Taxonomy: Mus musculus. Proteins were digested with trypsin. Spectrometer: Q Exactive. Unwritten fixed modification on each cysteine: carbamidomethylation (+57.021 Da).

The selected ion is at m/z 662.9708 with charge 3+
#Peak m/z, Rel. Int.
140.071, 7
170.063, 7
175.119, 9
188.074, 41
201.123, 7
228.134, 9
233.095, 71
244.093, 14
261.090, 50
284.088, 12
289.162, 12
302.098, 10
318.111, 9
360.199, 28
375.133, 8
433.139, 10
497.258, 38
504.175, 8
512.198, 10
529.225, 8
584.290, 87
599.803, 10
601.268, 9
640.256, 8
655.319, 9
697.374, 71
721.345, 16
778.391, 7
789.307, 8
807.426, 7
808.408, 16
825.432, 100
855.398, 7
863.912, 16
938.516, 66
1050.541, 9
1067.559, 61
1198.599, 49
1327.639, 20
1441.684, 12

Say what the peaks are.
ion	m/z
y1	175.119
y2	289.162
y3	360.199
y4	497.258
y5	584.290
y6	697.374
y7	825.432
y8	938.516
y9	1067.559
y10	1198.599
y10^2	599.803
y11	1327.639
y12	1441.684
y12^2	721.345
y15^2	863.912
b2	261.090
b3	318.111
b4	433.139
b7	789.307
y7-H2O	807.426
y7-NH3	808.408
y9-NH3	1050.541
y11-H2O^2	655.319
y15-NH3^2	855.398
a2	233.095
internal-LS	201.123
internal-LN	228.134
internal-NE	244.093
internal-EGD-H2O	284.088
internal-EGD	302.098
internal-NEM	375.133
internal-NEME	504.175

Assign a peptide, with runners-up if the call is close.
MEGDLNEMEIQLSHANR, 0.99